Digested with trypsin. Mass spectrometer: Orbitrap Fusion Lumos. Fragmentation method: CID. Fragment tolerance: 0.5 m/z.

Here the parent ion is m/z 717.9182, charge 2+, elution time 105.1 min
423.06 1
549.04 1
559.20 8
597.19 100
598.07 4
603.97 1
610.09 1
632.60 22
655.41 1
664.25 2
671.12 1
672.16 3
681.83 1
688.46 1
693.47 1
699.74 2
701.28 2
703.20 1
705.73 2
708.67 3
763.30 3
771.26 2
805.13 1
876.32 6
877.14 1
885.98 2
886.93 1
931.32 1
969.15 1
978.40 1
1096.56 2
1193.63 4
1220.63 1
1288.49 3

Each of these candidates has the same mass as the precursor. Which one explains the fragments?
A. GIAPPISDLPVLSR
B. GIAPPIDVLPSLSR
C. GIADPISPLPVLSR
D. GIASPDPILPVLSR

Answer: B

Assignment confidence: confident
Explained peaks: 597.19 y11^2 | 632.60 y12^2 | 559.20 y5 | 876.32 b9 | 1193.63 y11 | 708.67 precursor-H2O^2 | 763.30 b8 | 672.16 y6 | 771.26 y7 | 1096.56 y10 | 664.25 b7 | 877.14 b9+i